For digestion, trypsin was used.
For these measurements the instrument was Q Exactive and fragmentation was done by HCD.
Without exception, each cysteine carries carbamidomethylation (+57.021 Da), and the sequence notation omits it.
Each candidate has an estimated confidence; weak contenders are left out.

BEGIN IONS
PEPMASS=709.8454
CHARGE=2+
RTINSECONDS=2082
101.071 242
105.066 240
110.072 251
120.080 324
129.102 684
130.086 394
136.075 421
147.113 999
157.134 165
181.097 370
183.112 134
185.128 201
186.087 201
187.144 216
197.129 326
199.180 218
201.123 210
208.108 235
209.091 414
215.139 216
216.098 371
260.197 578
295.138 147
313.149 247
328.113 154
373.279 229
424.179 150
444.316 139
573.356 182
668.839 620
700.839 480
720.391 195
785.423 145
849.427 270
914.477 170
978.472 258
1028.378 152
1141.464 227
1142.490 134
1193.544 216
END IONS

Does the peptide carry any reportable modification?
Yes, the peptide carries oxidation on M7.

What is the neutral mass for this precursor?
Neutral mass = 2 × (m/z − 1.00728) = 1417.676 Da.

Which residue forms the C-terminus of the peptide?
K, that is, lysine.

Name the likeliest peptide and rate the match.
QPSQEEM(ox)EALLK [99%]

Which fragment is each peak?
m/z 147.113: y1
m/z 129.102: y1-H2O
m/z 260.197: y2
m/z 700.839: precursor-H2O 2+
m/z 209.091: b2-NH3
m/z 130.086: y1-NH3
m/z 216.098: int. SQ
m/z 849.427: y7
m/z 978.472: y8
m/z 313.149: b3
m/z 101.071: a1
m/z 208.108: b2-H2O
m/z 373.279: y3
m/z 1141.464: b10-H2O
m/z 185.128: int. AL
m/z 720.391: y6
m/z 573.356: y5
m/z 914.477: y8-CH4SO
m/z 157.134: int. AL-CO
m/z 424.179: b4-NH3
m/z 295.138: b3-H2O
m/z 444.316: y4